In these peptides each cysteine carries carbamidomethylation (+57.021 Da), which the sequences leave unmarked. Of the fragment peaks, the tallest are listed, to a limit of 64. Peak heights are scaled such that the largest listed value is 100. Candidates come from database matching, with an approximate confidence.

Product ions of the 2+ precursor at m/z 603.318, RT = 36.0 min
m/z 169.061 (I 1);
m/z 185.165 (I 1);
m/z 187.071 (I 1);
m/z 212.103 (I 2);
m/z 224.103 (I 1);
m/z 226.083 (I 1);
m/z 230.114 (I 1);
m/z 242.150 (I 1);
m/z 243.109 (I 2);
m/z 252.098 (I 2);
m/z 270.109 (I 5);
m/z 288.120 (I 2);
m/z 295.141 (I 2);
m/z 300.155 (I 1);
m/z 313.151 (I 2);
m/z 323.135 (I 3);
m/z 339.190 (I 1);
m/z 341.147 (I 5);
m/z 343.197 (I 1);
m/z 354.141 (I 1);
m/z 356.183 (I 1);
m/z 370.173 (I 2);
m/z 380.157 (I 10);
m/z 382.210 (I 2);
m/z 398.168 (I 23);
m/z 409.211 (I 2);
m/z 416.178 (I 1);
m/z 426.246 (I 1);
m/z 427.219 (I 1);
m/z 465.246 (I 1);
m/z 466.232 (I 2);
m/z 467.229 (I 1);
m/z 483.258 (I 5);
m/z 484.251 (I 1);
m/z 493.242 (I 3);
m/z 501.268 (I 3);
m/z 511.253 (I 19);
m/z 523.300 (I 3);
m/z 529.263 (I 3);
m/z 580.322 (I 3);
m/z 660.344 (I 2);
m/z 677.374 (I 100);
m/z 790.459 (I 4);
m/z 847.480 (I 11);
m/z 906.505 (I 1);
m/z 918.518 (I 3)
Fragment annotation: 426.246: y4; 523.300: y5 +P; 580.322: y6 +G; 677.374: y7 +P; 339.190: y7++; 790.459: y8 +L; 847.480: y9 +G; 918.518: y10 +A; 187.071: b2 +EG; 288.120: b3 +T; 416.178: b5 +AG; 529.263: b6 +L; 660.344: y7-NH3; 169.061: b2-H2O; 270.109: b3-H2O; 341.147: b4-H2O; 398.168: b5-H2O; 511.253: b6-H2O; 501.268: a6; 212.103: internal GTA-H2O; 230.114: internal GTA; 242.150: internal AGL; 343.197: internal TAGL
Possible peptides:
* EGTAGLPGPPGPR (confidence 99%)
Bonds covered: 8 of 12
Protein match: Collagen alpha-1(XX) chain (COL20A1, Q9P218)
Species: Homo sapiens
Neutral mass: 1204.621 Da

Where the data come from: Derived from Homo sapiens. Fragmentation by HCD.